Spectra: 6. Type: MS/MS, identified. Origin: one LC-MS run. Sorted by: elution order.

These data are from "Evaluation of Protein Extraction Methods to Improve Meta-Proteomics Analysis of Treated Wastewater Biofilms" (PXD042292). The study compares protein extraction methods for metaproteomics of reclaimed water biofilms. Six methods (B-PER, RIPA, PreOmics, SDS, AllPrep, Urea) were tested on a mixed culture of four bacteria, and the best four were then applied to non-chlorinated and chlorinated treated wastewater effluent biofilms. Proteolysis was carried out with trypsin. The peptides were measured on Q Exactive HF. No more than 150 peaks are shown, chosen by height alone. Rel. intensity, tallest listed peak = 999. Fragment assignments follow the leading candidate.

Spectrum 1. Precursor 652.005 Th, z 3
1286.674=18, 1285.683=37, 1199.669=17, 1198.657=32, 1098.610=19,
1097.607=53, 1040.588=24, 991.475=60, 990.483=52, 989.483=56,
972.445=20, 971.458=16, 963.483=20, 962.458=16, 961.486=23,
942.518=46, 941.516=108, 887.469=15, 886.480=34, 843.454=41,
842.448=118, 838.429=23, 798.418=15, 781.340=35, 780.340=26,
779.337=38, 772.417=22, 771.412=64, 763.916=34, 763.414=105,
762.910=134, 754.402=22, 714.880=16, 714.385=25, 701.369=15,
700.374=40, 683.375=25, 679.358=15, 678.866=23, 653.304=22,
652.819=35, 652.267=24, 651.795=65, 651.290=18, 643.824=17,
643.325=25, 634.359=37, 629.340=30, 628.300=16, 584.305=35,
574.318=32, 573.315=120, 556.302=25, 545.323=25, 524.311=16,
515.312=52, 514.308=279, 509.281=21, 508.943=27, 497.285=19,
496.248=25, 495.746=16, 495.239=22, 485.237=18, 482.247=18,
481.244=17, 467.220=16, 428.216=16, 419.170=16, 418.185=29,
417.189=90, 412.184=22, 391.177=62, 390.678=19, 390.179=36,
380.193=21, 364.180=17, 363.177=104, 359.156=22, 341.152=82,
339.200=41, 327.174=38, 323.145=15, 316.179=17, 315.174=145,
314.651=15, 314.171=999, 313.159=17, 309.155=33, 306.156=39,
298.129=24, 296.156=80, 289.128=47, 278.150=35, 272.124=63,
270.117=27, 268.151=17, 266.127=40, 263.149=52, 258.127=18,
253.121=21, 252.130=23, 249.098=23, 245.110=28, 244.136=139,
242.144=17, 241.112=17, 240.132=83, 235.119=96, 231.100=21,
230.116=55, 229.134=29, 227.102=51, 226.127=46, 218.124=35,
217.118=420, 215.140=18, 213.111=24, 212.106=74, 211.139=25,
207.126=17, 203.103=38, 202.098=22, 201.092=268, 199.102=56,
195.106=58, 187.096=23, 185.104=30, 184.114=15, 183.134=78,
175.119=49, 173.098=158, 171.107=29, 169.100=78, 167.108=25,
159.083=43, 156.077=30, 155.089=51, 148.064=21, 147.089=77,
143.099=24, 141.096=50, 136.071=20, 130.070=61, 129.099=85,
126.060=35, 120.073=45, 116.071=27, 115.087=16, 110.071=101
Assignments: 175.119: y1 +R, 514.308: y4 +PNK, 629.340: y5 +D, 700.374: y6 +A, 771.412: y7 +A, 842.448: y8 +A, 941.516: y9 +V, 1040.588: y10 +V, 1097.607: y11 +G, 1198.657: y12 +T, 1285.683: y13 +S, 678.866: y14++ +A, 714.385: y15++ +A, 762.910: y16++ +P, 272.124: b3 +AEA, 359.156: b4 +S, 497.285: y4-NH3, 754.402: y16-NH3++, 412.184: b5-H2O, 515.312: y4 iso1, 714.880: y15++ iso1, 763.414: y16++ iso1, 763.916: y16++ iso2, 772.417: y7 iso1, 843.454: y8 iso1, 942.518: y9 iso1, 1098.610: y11 iso1, 1199.669: y12 iso1
Rank 1: AEASAPAASTGVVAAADPNKR, confident, 99%

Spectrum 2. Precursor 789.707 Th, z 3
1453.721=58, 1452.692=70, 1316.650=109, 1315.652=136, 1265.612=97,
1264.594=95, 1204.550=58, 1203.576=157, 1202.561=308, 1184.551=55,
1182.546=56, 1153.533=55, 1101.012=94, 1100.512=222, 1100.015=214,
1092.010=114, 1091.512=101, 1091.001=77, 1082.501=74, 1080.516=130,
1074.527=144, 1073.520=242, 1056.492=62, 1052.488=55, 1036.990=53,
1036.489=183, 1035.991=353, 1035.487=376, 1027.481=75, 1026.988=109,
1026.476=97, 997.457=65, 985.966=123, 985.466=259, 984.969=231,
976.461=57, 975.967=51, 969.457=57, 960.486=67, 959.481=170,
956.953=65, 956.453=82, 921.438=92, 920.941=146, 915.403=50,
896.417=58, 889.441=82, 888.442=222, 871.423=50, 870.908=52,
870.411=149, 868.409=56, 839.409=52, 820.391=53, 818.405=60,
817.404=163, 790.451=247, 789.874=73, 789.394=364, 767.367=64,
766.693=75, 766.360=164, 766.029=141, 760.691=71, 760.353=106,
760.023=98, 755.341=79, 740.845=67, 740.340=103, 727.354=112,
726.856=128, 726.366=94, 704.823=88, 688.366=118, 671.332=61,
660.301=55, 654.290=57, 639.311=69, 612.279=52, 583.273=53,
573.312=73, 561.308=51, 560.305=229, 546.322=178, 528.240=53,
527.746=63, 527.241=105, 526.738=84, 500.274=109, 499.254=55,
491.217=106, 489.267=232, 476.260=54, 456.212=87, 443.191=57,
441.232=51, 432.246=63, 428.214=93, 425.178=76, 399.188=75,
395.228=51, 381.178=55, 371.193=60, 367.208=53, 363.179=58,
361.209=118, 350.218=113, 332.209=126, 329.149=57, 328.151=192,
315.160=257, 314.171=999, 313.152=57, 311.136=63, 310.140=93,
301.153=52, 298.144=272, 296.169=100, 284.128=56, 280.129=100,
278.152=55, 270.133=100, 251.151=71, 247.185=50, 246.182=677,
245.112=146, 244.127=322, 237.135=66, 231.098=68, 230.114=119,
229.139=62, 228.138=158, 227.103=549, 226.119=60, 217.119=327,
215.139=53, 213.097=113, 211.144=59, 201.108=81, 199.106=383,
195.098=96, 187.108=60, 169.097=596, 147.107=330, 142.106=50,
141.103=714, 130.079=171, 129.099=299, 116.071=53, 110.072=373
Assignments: 246.182: y2 +VK, 361.209: y3 +D, 432.246: y4 +A, 489.267: y5 +G, 560.305: y6 +A, 688.366: y7 +Q, 817.404: y8 +E, 888.442: y9 +A, 959.481: y10 +A, 1073.520: y11 +N, 1202.561: y12 +E, 1315.652: y13 +L, 726.856: y14++ +H, 870.411: y17++ +TGE, 920.941: y18++ +T, 956.453: y19++ +A, 984.969: y20++ +G, 1035.487: y21++ +T, 1100.015: y22++ +E, 766.029: y23+++ +P, 169.097: b2 +AP, 298.144: b3 +E, 399.188: b4 +T, 456.212: b5 +G, 527.241: b6 +A, 915.403: b10, 526.738: b11++ +H, 583.273: b12++ +L, 704.823: b14++ +EN, 740.340: b15++ +A, 671.332: y7-NH3, 1056.492: y11-NH3, 1184.551: y12-H2O, 975.967: y20-H2O++, 1026.476: y21-H2O++, 1091.001: y22-H2O++, 280.129: b3-H2O, 381.178: b4-H2O, 141.103: a2, 371.193: a4, 428.214: a5, 499.254: a6, 227.103: internal PE, 230.114: internal TGA, 231.098: internal ET, 251.151: internal HL, 310.140: internal PET-H2O, 311.136: internal AEQ-H2O, 328.151: internal PET, 329.149: internal AEQ, 425.178: internal TGEH, 110.072: imm. H, 142.106: a2 iso1, 247.185: y2 iso1, 528.240: b6 iso1, 561.308: y6 iso1, 727.354: y14++ iso1, 740.845: b15++ iso1, 766.360: y23+++ iso1, 766.693: y23+++ iso2, 818.405: y8 iso1, 870.908: y17++ iso1, 889.441: y9 iso1, 921.438: y18++ iso1, 956.953: y19++ iso1, 960.486: y10 iso1, 976.461: y20-H2O++ iso1, 985.466: y20++ iso1, 985.966: y20++ iso2, 1035.991: y21++ iso1, 1036.489: y21++ iso2, 1036.990: y21++ iso3, 1074.527: y11 iso1, 1091.512: y22-H2O++ iso1, 1092.010: y22-H2O++ iso2, 1100.512: y22++ iso1, 1101.012: y22++ iso2, 1316.650: y13 iso1
Rank 1: APETGATTGEHLENAAEQAGADVK, confident, 99%

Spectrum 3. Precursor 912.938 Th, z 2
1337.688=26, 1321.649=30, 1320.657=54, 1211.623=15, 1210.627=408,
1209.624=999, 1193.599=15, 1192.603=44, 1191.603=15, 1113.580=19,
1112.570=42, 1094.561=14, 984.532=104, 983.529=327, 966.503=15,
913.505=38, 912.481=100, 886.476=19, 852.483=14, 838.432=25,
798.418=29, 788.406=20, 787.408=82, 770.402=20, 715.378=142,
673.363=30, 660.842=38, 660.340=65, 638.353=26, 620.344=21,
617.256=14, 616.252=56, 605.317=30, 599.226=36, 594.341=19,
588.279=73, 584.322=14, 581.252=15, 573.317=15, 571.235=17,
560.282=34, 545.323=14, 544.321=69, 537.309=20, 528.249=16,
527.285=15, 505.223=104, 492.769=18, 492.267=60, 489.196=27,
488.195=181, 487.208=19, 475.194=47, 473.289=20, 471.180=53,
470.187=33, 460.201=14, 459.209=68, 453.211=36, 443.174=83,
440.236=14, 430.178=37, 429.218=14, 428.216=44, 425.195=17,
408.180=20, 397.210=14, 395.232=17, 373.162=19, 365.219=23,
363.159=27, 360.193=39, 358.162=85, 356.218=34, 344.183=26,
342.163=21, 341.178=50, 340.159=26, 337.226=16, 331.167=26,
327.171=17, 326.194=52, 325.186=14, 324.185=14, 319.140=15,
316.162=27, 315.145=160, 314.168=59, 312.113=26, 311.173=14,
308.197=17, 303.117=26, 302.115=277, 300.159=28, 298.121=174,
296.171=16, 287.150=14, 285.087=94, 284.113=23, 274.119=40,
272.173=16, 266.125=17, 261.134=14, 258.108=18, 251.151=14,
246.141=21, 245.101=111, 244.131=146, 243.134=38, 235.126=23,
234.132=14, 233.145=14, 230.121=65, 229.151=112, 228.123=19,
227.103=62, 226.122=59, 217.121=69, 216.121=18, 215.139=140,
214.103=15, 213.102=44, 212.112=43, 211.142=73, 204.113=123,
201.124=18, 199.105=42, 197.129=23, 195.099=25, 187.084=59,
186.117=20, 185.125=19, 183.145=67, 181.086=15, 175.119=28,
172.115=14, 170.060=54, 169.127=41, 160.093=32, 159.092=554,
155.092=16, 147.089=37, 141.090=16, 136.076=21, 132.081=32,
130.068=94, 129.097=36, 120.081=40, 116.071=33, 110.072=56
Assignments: 175.119: y1 +R, 473.289: y4 +LNA, 544.321: y5 +A, 673.363: y6 +E, 787.408: y7 +N, 886.476: y8 +V, 983.529: y9 +P, 492.267: y9++, 1112.570: y10 +E, 1209.624: y11 +P, 605.317: y11++, 1337.688: y12 +Q, 302.115: b2 +WD, 488.195: b3 +W, 616.252: b4 +Q, 966.503: y9-NH3, 1094.561: y10-H2O, 1191.603: y11-H2O, 1192.603: y11-NH3, 1320.657: y12-NH3, 660.340: y12-H2O++, 470.187: b3-H2O, 599.226: b4-NH3, 274.119: a2, 460.201: a3, 197.129: internal PV, 227.103: internal PE, 287.150: internal WQ-CO, 311.173: internal PVN, 315.145: internal WQ, 428.216: internal NEAL, 159.092: imm. W, 303.117: b2 iso1, 429.218: internal NEAL iso1, 489.196: b3 iso1, 492.769: y9++ iso1, 545.323: y5 iso1, 617.256: b4 iso1, 660.842: y12-H2O++ iso1, 788.406: y7 iso1, 984.532: y9 iso1, 1113.580: y10 iso1, 1193.599: y11-NH3 iso1, 1210.627: y11 iso1, 1211.623: y11 iso2, 1321.649: y12-NH3 iso1
Rank 1: WDWQPEPVNEALNAR, confident, 99%

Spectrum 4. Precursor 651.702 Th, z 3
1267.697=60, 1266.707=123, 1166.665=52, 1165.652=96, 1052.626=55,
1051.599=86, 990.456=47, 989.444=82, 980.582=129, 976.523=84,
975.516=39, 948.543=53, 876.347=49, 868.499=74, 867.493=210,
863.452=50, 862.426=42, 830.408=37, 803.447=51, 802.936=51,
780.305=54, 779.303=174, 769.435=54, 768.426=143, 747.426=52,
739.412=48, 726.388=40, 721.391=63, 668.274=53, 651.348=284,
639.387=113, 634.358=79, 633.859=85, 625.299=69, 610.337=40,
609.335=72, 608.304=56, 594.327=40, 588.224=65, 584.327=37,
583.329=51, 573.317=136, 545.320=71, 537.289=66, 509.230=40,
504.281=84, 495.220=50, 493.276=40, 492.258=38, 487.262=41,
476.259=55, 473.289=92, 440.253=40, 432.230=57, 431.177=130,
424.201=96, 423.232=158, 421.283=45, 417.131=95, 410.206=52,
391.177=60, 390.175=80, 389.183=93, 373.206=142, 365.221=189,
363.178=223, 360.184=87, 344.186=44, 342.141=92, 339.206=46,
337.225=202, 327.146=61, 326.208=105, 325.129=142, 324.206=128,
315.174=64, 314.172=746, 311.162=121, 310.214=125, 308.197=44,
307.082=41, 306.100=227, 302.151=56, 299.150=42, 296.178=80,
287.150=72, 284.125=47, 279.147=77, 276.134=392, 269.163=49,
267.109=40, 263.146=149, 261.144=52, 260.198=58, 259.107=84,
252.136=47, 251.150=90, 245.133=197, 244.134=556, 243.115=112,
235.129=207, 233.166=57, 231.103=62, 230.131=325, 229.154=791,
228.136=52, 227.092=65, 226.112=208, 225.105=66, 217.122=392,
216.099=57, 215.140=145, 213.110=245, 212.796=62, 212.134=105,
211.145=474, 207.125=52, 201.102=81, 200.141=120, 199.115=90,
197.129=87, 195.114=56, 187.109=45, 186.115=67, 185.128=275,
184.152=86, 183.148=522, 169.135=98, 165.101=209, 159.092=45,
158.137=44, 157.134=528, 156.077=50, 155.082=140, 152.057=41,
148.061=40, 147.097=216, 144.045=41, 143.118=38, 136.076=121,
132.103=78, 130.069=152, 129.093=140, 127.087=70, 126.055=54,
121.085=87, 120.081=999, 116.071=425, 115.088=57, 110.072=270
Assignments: 260.198: y2 +IK, 639.387: y5 +HEL, 768.426: y6 +E, 867.493: y7 +V, 980.582: y8 +L, 1051.599: y9 +A, 1165.652: y10 +N, 583.329: y10++, 1266.707: y11 +T, 633.859: y11++, 747.426: y13++ +NL, 185.128: b2 +AL, 726.388: b13++, 802.936: y14-NH3++, 157.134: a2, 110.072: imm. H, 120.081: imm. F, 121.085: imm. F iso1, 158.137: a2 iso1, 634.358: y11++ iso1, 769.435: y6 iso1, 868.499: y7 iso1, 1166.665: y10 iso1
Rank 1: ALFQNLTNALVEHELIK, confident, 99%

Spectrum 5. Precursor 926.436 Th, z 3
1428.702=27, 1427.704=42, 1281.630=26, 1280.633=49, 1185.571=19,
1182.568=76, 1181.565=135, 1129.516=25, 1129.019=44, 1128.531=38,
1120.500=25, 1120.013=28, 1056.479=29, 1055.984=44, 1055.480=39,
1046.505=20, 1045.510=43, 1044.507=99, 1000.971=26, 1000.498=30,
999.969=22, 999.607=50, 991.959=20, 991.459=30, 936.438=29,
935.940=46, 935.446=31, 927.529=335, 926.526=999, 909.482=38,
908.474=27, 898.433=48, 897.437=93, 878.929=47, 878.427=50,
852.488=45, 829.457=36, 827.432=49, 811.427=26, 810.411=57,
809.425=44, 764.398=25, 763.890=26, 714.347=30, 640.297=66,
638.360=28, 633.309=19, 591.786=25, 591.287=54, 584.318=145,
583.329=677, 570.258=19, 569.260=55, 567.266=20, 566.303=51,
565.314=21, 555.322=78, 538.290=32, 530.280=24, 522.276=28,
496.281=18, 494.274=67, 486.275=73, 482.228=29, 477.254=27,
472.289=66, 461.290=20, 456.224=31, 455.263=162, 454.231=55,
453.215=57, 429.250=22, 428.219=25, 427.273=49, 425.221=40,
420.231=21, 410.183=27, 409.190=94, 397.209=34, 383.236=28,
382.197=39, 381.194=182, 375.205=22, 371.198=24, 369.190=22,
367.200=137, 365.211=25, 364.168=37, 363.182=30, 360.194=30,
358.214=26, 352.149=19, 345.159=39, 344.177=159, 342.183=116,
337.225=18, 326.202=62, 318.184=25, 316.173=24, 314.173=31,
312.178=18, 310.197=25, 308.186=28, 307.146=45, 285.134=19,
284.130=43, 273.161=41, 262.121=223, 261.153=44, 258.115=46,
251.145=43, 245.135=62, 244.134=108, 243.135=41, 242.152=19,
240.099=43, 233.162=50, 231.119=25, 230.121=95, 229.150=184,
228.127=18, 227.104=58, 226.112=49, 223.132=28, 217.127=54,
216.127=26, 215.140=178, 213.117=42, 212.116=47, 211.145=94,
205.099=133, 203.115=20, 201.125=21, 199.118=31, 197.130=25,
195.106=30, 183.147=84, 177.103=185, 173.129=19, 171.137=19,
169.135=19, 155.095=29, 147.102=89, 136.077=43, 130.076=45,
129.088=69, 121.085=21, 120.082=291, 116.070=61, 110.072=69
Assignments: 367.200: y3 +GYK, 482.228: y4 +D, 569.260: y5 +S, 640.297: y6 +A, 810.411: y8 +GI, 897.437: y9 +S, 1044.507: y10 +F, 1181.565: y11 +H, 591.287: y11++, 1280.633: y12 +V, 1427.704: y13 +F, 763.890: y14++ +V, 878.427: y17++ +GGD, 935.446: y18++ +N, 999.969: y19++ +E, 1128.531: y21++ +EQ, 205.099: b2 +GF, 262.121: b3 +G, 409.190: b4 +F, 522.276: b5 +I, 991.459: y19-NH3++, 1055.480: y20-NH3++, 1120.013: y21-NH3++, 633.309: b6-H2O, 177.103: a2, 381.194: a4, 242.152: internal GIA, 318.184: internal GFI, 371.198: internal IEQ, 110.072: imm. H, 120.082: imm. F, 136.077: imm. Y, 121.085: imm. F iso1, 382.197: a4 iso1, 570.258: y5 iso1, 591.786: y11++ iso1, 764.398: y14++ iso1, 878.929: y17++ iso1, 898.433: y9 iso1, 935.940: y18++ iso1, 936.438: y18++ iso2, 991.959: y19-NH3++ iso1, 1045.510: y10 iso1, 1046.505: y10 iso2, 1055.984: y20-NH3++ iso1, 1056.479: y20-NH3++ iso2, 1182.568: y11 iso1, 1281.630: y12 iso1, 1428.702: y13 iso1
Rank 1: GFGFIEQENGGDVFVHFSGIASDGYK, confident, 99%

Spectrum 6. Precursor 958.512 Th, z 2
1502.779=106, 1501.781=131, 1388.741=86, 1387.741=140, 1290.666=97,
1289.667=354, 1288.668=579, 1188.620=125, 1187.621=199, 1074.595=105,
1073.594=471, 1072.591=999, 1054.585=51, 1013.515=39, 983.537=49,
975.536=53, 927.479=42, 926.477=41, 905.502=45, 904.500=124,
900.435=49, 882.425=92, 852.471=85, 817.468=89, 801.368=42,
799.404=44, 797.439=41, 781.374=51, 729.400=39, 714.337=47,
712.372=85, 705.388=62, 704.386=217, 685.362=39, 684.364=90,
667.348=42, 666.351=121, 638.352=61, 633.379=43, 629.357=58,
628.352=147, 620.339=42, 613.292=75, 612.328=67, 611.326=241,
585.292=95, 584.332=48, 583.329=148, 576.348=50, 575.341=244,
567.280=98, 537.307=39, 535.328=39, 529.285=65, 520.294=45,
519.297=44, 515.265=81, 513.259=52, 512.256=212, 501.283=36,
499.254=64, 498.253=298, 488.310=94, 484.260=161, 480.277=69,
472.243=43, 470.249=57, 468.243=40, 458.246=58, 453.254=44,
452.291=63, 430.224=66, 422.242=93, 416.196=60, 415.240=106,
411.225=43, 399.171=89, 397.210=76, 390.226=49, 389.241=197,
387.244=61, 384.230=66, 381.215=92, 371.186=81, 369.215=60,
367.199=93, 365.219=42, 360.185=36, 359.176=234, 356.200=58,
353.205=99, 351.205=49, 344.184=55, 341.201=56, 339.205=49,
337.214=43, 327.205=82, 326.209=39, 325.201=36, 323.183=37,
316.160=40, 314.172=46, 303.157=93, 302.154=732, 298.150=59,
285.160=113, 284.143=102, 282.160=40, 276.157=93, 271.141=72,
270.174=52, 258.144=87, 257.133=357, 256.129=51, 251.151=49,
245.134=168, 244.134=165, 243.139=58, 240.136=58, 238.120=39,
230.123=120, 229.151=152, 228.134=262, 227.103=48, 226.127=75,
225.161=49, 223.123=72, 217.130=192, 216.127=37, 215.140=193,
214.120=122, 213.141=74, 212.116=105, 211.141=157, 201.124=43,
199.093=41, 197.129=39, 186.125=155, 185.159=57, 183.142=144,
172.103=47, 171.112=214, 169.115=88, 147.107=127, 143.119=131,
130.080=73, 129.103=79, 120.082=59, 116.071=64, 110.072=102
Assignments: 276.157: y2 +EK, 389.241: y3 +L, 488.310: y4 +V, 575.341: y5 +S, 704.386: y6 +E, 817.468: y7 +I, 904.500: y8 +S, 975.536: y9 +A, 1072.591: y10 +P, 1187.621: y11 +D, 1288.668: y12 +T, 1387.741: y13 +V, 1501.781: y14 +N, 171.112: b2 +GL, 302.154: b3 +M, 415.240: b4 +L, 529.285: b5 +N, 628.352: b6 +V, 729.400: b7 +T, 129.103: y1-H2O, 258.144: y2-H2O, 1054.585: y10-H2O, 284.143: b3-H2O, 512.256: b5-NH3, 611.326: b6-NH3, 712.372: b7-NH3, 143.119: a2, 387.244: a4, 186.125: internal NV-CO, 201.124: internal VT, 214.120: internal NV, 228.134: internal LN, 238.120: internal PAS-H2O, 245.134: internal LM, 256.129: internal PAS, 327.205: internal LNV, 359.176: internal MLN, 369.215: internal PASI, 458.246: internal MLNV, 585.292: internal PASIES, 303.157: b3 iso1, 513.259: b5-NH3 iso1, 576.348: y5 iso1, 612.328: b6-NH3 iso1, 629.357: b6 iso1, 705.388: y6 iso1, 905.502: y8 iso1, 1073.594: y10 iso1, 1074.595: y10 iso2, 1188.620: y11 iso1, 1289.667: y12 iso1, 1290.666: y12 iso2, 1388.741: y13 iso1, 1502.779: y14 iso1
Rank 1: GLMLNVTDPASIESVLEK, confident, 99%